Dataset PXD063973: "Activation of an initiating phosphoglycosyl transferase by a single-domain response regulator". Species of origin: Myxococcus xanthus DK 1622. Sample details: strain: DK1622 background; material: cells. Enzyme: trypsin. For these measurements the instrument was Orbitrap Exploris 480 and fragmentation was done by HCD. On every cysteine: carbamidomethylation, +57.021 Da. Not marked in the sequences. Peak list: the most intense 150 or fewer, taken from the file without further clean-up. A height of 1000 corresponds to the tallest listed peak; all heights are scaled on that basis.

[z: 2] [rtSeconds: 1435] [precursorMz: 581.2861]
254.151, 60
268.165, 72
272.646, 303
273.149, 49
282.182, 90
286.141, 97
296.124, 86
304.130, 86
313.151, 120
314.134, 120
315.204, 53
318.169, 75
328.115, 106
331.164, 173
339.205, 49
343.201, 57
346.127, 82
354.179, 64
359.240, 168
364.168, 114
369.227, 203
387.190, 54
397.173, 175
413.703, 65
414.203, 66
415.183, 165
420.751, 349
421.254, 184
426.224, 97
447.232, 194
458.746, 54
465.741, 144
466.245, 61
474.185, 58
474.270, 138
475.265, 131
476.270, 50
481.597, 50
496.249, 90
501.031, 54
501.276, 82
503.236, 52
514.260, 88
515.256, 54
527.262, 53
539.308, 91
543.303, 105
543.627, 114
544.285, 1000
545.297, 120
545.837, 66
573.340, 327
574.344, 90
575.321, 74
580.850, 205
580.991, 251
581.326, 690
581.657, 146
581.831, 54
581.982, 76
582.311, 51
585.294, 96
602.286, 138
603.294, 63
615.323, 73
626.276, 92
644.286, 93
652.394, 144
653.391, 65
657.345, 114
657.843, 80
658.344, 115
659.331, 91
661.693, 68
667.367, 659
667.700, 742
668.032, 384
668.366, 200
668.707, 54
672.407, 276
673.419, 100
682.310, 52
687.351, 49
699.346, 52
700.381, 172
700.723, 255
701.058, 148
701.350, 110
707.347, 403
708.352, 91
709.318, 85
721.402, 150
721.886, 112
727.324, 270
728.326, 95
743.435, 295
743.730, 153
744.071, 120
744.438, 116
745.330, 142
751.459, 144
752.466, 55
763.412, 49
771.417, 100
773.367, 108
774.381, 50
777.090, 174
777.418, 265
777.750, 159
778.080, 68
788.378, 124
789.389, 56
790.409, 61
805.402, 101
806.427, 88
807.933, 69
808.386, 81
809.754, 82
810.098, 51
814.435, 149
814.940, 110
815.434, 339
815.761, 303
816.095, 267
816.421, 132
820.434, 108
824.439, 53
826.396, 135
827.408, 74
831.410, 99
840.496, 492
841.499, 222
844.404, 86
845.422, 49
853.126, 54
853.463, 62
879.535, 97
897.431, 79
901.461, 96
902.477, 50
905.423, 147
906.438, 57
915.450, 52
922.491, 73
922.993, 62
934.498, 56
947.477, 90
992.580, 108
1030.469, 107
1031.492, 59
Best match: TGATPSETVADL (favoured, 80%); else none of these (outside chance, 20%)
Annotation: y(3) 318.169 | y(8) 831.410 | b(4) 331.164 | b(6) 515.256 | b(7) 644.286 | b(8) 745.330 | b(9) 844.404 | b(10) 915.450 | b(11) 1030.469 | b(4)-H2O 313.151 | b(7)-H2O 626.276 | b(8)-H2O 727.324 | b(9)-H2O 826.396 | b(10)-H2O 897.431 | b(8)-H2O 13C 728.326